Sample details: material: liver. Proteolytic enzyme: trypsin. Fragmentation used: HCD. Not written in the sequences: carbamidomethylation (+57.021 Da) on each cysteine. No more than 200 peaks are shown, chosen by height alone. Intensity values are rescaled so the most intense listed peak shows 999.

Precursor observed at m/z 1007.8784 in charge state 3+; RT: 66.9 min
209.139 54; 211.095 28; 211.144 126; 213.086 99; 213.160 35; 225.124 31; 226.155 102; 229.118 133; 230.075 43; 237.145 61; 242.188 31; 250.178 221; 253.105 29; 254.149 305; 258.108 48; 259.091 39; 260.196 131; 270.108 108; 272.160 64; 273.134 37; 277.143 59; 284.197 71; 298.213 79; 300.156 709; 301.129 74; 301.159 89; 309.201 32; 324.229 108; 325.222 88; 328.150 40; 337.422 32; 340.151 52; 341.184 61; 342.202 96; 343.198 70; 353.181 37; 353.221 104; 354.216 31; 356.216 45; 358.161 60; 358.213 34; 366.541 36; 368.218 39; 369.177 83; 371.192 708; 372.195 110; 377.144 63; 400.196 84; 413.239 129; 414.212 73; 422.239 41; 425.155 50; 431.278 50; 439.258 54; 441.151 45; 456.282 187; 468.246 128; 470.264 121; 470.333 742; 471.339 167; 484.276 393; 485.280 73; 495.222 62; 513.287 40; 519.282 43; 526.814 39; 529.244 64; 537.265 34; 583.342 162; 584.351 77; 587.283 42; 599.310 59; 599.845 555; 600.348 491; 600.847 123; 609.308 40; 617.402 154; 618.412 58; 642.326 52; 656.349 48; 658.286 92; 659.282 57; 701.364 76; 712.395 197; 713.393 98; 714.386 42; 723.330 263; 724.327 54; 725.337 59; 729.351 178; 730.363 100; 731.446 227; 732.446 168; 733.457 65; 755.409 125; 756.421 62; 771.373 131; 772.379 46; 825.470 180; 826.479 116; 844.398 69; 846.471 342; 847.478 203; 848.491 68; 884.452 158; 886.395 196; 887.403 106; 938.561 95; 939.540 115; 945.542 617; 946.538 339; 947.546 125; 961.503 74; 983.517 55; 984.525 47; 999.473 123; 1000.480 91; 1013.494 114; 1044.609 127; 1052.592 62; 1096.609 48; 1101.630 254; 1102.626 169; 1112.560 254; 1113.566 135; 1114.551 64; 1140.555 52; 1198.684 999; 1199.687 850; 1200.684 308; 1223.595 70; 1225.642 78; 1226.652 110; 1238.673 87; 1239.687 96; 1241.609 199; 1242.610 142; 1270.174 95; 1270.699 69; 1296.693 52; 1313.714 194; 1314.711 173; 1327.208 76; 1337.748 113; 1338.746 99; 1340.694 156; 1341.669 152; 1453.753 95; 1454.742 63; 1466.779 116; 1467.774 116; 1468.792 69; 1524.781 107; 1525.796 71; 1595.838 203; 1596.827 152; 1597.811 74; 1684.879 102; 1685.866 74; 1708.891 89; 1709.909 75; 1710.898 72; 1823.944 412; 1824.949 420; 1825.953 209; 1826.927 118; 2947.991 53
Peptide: ADIALVELLYHVEELDPGVVDNFPLLK
Confidence: confident
Lower-ranked matches: none found
Modified residues: none; Molecular formula: C141H221N31O42; Monoisotopic mass: 3020.6110 Da; Matched intensity: 68%; Bond coverage: 21 of 26; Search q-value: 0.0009; Order taken from the database: A1-I3, P17-G18, P24-L25, L26-K27
Peaks accounted for: 260.196 (y2 +LK), 470.333 (y4 +PL), 617.402 (y5 +F), 309.201 (y5^2), 731.446 (y6 +N), 846.471 (y7 +D), 945.542 (y8 +V), 1044.609 (y9 +V), 1198.684 (y11 +PG), 599.845 (y11^2), 1313.714 (y12 +D), 1684.879 (y15 +EEL), 300.156 (b3 +ADI), 371.192 (b4 +A), 484.276 (b5 +L), 583.342 (b6 +V), 712.395 (b7 +E), 825.470 (b8 +L), 938.561 (b9 +L), 1101.630 (b10 +Y), 1238.673 (b11 +H), 1337.748 (b12 +V), 1466.779 (b13 +E), 1595.838 (b14 +E), 1823.944 (b16 +LD), 242.188 (y2-18), 1296.693 (y12-17), 353.181 (b4-18), 272.160 (a3), 343.198 (a4), 456.282 (a5), 211.144 (internal PL), 213.086 (internal DP), 213.160 (internal LV), 229.118 (internal DI), 230.075 (internal DN), 254.149 (internal PGV), 259.091 (internal EE), 270.108 (internal DPG), 273.134 (internal YH-28), 284.197 (internal ALV), 298.213 (internal IAL), 301.129 (internal YH), 324.229 (internal PLL), 340.151 (internal VEE-18), 342.202 (internal LVE), 353.221 (internal PGVV), 356.216 (internal ELL), 358.161 (internal VEE), 358.213 (internal FPL), 369.177 (internal DPGV), 377.144 (internal DNF), 400.196 (internal YHV), 413.239 (internal DIAL), 414.212 (internal LYH), 468.246 (internal PGVVD), 495.222 (internal HVEE), 519.282 (internal ELLY), 529.244 (internal YHVE), 301.159 (b3 M+1), 372.195 (b4 M+1), 471.339 (y4 M+1), 485.280 (b5 M+1), 600.348 (y11^2 M+1), 600.847 (y11^2 M+2), 713.393 (b7 M+1), 732.446 (y6 M+1), 826.479 (b8 M+1), 847.478 (y7 M+1), 946.538 (y8 M+1), 947.546 (y8 M+2), 1102.626 (b10 M+1), 1199.687 (y11 M+1), 1200.684 (y11 M+2), 1239.687 (b11 M+1), 1314.711 (y12 M+1), 1338.746 (b12 M+1), 1467.774 (b13 M+1), 1824.949 (b16 M+1), 1825.953 (b16 M+2)